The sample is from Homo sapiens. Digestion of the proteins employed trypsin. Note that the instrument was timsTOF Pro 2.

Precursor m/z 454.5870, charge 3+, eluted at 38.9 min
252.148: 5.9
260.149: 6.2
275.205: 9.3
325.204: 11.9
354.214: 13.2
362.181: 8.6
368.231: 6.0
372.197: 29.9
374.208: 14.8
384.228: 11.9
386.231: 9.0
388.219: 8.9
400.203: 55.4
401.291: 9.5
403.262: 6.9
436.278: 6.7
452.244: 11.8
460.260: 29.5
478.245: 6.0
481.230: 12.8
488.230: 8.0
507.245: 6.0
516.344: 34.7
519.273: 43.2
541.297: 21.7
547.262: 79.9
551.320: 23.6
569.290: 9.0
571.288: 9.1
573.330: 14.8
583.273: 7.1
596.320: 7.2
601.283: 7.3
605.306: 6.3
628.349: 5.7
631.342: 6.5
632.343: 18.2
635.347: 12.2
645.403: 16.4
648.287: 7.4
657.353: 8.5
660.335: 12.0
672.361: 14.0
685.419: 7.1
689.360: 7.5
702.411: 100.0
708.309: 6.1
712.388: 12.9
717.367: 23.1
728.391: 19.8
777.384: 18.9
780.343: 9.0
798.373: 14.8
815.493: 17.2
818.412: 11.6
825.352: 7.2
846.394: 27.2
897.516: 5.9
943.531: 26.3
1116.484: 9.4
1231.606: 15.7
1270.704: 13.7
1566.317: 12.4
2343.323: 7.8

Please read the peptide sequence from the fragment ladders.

Precursor (3+) at m/z 454.5870: neutral mass 1360.739 Da.

For the y series, read from the C-terminus and start from water plus a proton (19.018):
y2 275.205: +256.187 = a gap consistent with K + K
y3 403.262: +128.057 = Q
y4 516.344: +113.082 = L/I
y5 645.403: +129.059 = E
y6 702.411: +57.008 = G
y7 815.493: +113.082 = L/I
Beyond the last y ion, up to the whole peptide (MH+): 546.25 = a stretch that the mass alone does not identify

b series, read from the N-terminus, starting from a proton (1.007):
b 547.262: +546.255 = a stretch that the mass alone does not identify
b 660.335: +113.073 = L/I
b 717.367: +57.032 = G
b 846.394: +129.027 = E

Partial sequence: [546.255]LGELQ[256.187]. Read L as L or I.

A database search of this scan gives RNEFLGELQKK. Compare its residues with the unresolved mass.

The gap of 546.255 is RNEF, calculated 546.255.
The gap of 256.187 is KK, calculated 256.190.
Whole peptide: calculated 1360.746 Da, measured 1360.739.

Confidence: almost certain
Peak identities:
275.205 y2
403.262 y3
516.344 y4
645.403 y5
702.411 y6
815.493 y7
547.262 b4
660.335 b5
717.367 b6
846.394 b7
386.231 y3-NH3
628.349 y5-NH3
372.197 a3
632.343 a5
818.412 a7